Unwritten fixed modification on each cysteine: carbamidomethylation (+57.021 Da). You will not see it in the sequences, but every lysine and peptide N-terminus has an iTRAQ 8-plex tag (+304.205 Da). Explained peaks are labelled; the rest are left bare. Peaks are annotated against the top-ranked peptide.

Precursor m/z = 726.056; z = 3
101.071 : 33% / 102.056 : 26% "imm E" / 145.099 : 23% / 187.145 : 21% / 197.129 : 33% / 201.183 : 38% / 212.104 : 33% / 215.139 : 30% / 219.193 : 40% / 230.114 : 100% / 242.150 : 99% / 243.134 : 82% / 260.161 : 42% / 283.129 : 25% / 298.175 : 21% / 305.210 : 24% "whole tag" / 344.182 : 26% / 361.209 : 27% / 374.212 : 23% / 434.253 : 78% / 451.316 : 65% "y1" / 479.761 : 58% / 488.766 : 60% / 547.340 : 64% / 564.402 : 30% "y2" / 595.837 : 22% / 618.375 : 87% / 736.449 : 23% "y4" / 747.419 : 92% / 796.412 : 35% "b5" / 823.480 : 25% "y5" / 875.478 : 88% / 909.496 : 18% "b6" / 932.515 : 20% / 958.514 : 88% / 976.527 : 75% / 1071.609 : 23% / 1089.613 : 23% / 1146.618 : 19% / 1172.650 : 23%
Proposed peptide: TFGDAIDSELSGDLK, 90%
Modified residues: only the fixed ones | Elemental formula: C81[13C]14H154N22[15N]2O33 | Theoretical neutral mass: 2175.1521 Da | Neutral mass: 2175.146 Da

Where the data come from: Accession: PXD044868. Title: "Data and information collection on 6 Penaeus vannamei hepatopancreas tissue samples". Derived from Penaeus vannamei. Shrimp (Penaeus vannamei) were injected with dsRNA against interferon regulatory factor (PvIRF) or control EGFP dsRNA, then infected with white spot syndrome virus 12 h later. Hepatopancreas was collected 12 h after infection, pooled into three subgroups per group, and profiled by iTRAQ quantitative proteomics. Sample details: material: hepatopancreas; treatment: white spot syndrome virus infection; time: 12 h post infection. The digesting enzyme was trypsin. MS instrument: Q Exactive HF.